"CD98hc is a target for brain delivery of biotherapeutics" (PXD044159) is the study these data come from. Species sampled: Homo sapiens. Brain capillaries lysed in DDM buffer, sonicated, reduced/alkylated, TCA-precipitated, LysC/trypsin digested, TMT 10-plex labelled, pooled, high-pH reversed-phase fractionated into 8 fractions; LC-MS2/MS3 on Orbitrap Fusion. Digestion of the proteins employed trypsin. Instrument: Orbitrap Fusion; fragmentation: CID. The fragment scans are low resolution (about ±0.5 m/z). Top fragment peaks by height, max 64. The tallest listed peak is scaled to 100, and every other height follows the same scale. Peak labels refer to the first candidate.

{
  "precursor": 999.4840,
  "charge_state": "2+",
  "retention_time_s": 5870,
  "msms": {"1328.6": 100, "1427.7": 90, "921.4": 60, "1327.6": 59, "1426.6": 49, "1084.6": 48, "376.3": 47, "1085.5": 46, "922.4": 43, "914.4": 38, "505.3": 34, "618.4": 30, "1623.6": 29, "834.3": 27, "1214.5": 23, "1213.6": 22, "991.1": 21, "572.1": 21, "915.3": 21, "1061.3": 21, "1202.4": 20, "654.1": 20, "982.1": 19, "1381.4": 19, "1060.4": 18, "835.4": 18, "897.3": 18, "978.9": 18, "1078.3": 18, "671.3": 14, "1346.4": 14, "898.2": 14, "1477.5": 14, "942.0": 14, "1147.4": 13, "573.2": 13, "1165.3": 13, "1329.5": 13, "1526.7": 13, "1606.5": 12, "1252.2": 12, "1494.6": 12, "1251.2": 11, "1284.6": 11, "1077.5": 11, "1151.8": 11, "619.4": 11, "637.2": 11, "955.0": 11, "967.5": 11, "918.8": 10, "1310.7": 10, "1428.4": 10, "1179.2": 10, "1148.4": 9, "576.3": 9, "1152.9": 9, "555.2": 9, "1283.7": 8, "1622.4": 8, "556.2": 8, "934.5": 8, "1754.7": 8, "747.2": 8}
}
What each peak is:
ion	m/z
y1	376.3
y2	505.3
y3	618.4
y5	834.3
y6	921.4
y7	1084.6
y8	1213.6
y9	1327.6
y10	1426.6
y14^2	942.0
b5	572.1
b6	671.3
b8	914.4
b9	1077.5
b5-17	555.2
b8-17	897.3
b9-17	1060.4
b10-17	1147.4
y3 13C	619.4
y5 13C	835.4
b8 13C	915.3
y6 13C	922.4
b10-17 13C	1148.4
Top candidate: DNENVVNEYSSELEK[+229.1629]
Estimated confidence: 0.99
Elemental formula: C81[13C]4H133N20[15N]O34
Calculated mass: 1996.9428 Da
Error: +5.3 ppm
Explained intensity: 46%
Bonds covered: 10 of 14
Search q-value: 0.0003
Species: Homo sapiens
Observed mass: 1996.953 Da
Order taken from the database: N2-V5, S11-E12